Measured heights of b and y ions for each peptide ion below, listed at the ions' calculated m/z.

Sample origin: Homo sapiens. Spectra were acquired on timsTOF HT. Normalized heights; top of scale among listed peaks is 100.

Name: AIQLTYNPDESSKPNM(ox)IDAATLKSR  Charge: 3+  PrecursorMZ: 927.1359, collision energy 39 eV
[426.271,100%] [b4]
[1298.140,96%] [y23²⁺]
[527.319,95%] [b5]
[390.246,82%] [y3]
[1045.513,82%] [y19²⁺]
[431.243,78%] [y8²⁺]
[804.425,75%] [b7]
[817.930,73%] [y15²⁺]
[1177.568,72%] [y21²⁺]
[1127.044,70%] [y20²⁺]
[666.851,69%] [y12²⁺]
[1235.641,69%] [y11]
[988.491,66%] [y18²⁺]
[313.187,60%] [b3]
[882.451,55%] [y16²⁺]
[503.330,52%] [y4]
[690.382,49%] [b6]
[861.479,40%] [y8]
[1447.706,38%] [b13]
[1234.110,37%] [y22²⁺]
[1259.628,29%] [b23²⁺]
[604.378,25%] [y5]
[746.452,24%] [y7]

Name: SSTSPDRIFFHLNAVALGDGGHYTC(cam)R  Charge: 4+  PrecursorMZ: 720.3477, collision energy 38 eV
[425.685,100%] [y7²⁺]
[599.261,96%] [y4]
[603.770,85%] [y11²⁺]
[436.197,83%] [y3]
[1138.553,59%] [b10]
[568.251,57%] [y10²⁺]
[1022.411,54%] [y9]
[694.852,52%] [b12²⁺]
[872.444,51%] [b16²⁺]
[751.873,50%] [b13²⁺]
[638.309,48%] [b11²⁺]
[745.844,48%] [y14²⁺]
[1135.495,44%] [y10]
[850.362,39%] [y7]
[653.304,36%] [y12²⁺]
[368.663,35%] [y5²⁺]
[511.709,34%] [y9²⁺]
[731.332,34%] [b7]
[569.780,34%] [b10²⁺]
[496.246,32%] [b9²⁺]
[787.392,32%] [b14²⁺]
[836.926,32%] [b15²⁺]
[335.150,30%] [y2]
[870.915,29%] [y16²⁺]
[1140.561,28%] [b22²⁺]
[422.712,27%] [b8²⁺]
[688.822,26%] [y13²⁺]
[844.416,26%] [b8]
[991.484,26%] [b9]
[965.389,21%] [y8]
[483.198,20%] [y8²⁺]
[928.986,20%] [b17²⁺]
[397.174,20%] [y6²⁺]
[957.497,20%] [b18²⁺]
[1275.612,19%] [b11]
[736.320,19%] [y5]
[1015.010,18%] [b19²⁺]
[1072.032,18%] [b21²⁺]
[793.341,17%] [y6]
[460.204,17%] [b5]
[1376.638,15%] [y13]
[944.450,13%] [y17²⁺]
[802.386,13%] [y15²⁺]
[1043.521,12%] [b20²⁺]
[1206.532,12%] [y11]
[575.231,11%] [b6]
[1573.776,10%] [b14]
[1305.600,8%] [y12]

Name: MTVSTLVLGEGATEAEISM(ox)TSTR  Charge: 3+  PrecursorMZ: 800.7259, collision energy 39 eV
[732.396,100%] [b7]
[940.440,94%] [y8]
[1011.478,80%] [y9]
[698.314,66%] [y6]
[611.282,57%] [y5]
[811.398,52%] [y7]
[363.199,50%] [y3]
[778.349,46%] [y15²⁺]
[464.246,42%] [y4]
[332.164,38%] [b3]
[1140.520,38%] [y10]
[520.244,35%] [b5]
[1369.626,35%] [y13]
[633.328,33%] [b6]
[621.288,30%] [y11²⁺]
[1159.603,26%] [b12]
[276.167,25%] [y2]

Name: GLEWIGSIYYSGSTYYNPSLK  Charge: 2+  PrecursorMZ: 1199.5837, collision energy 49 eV
[444.282,100%] [y4]
[1379.648,72%] [y12]
[1129.552,66%] [y10]
[300.155,63%] [b3]
[599.319,52%] [b5]
[558.325,50%] [y5]
[985.499,45%] [y8]
[721.388,44%] [y6]
[884.451,44%] [y7]
[856.456,42%] [b8]
[486.235,36%] [b4]
[1216.584,36%] [y11]
[656.340,29%] [b6]

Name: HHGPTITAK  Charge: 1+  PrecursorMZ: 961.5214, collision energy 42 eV
[630.382,100%] [y6]
[319.198,89%] [y3]
[643.331,79%] [b6]
[824.462,55%] [y8]
[687.404,47%] [y7]

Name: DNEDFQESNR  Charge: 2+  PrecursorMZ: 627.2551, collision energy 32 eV
[895.390,100%] [y7]
[633.295,92%] [y5]
[780.363,76%] [y6]
[505.237,76%] [y4]
[376.194,38%] [y3]
[1024.433,32%] [y8]
[474.147,24%] [b4]
[359.120,20%] [b3]
[749.274,16%] [b6]
[230.077,14%] [b2]
[878.316,14%] [b7]
[621.215,12%] [b5]
[289.162,11%] [y2]
[1138.476,5%] [y9]

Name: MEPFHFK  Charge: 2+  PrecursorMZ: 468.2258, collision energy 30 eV
[675.361,100%] [y5]
[431.240,38%] [y3]
[578.309,20%] [y4]
[261.090,11%] [b2]
[294.181,10%] [y2]
[804.404,7%] [y6]
[358.143,4%] [b3]
[642.270,2%] [b5]
[789.339,1%] [b6]

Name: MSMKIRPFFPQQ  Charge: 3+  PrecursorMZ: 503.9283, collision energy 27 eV
[569.799,100%] [b9²⁺]
[496.264,71%] [b8²⁺]
[618.325,60%] [b10²⁺]
[991.522,53%] [b8]
[682.354,38%] [b11²⁺]
[747.400,34%] [b6]
[1138.590,29%] [b9]
[591.299,23%] [b5]

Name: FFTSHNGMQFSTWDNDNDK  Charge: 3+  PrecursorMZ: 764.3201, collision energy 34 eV
[720.279,100%] [y6]
[906.359,88%] [y7]
[525.727,49%] [b9²⁺]
[1050.446,47%] [b9]
[1007.406,43%] [y8]
[998.908,33%] [y17²⁺]
[605.253,30%] [y5]
[504.207,27%] [y8²⁺]
[922.388,21%] [b8]
[621.257,17%] [y10²⁺]
[295.144,16%] [b2]
[791.347,14%] [b7]
[1241.507,14%] [y10]
[453.683,11%] [y7²⁺]
[1094.438,10%] [y9]
[376.183,10%] [y3]
[1197.515,10%] [b10]
[1072.442,10%] [y18²⁺]
[461.697,10%] [b8²⁺]
[491.210,9%] [y4]
[1385.594,8%] [b12]
[547.723,8%] [y9²⁺]
[904.868,7%] [y15²⁺]
[483.224,7%] [b4]
[693.301,7%] [b12²⁺]
[836.339,7%] [y14²⁺]
[396.177,7%] [b7²⁺]
[685.286,6%] [y11²⁺]
[1369.566,6%] [y11]
[1015.410,6%] [b17²⁺]
[620.283,6%] [b5]
[642.777,5%] [b11²⁺]
[948.384,5%] [y16²⁺]
[1284.547,5%] [b11]
[1557.627,4%] [y13]
[599.261,4%] [b10²⁺]
[262.140,4%] [y2]
[1072.924,4%] [b18²⁺]
[396.192,3%] [b3]
[958.389,3%] [b16²⁺]
[734.326,3%] [b6]
[843.854,3%] [b14²⁺]
[786.340,2%] [b13²⁺]
[1500.606,2%] [y12]

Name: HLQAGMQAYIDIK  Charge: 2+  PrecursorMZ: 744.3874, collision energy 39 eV
[722.408,100%] [y6]
[638.308,79%] [b6]
[379.209,76%] [b3]
[1228.578,72%] [b11]
[450.246,69%] [b4]
[1113.551,57%] [b10]
[837.404,55%] [b8]
[507.267,53%] [b5]
[766.366,47%] [b7]
[1000.467,43%] [b9]
[260.197,39%] [y2]
[1350.709,36%] [y12]
[375.224,34%] [y3]
[850.467,34%] [y7]
[1109.566,34%] [y10]
[1237.625,32%] [y11]
[251.150,29%] [b2]
[651.371,28%] [y5]
[1038.529,25%] [y9]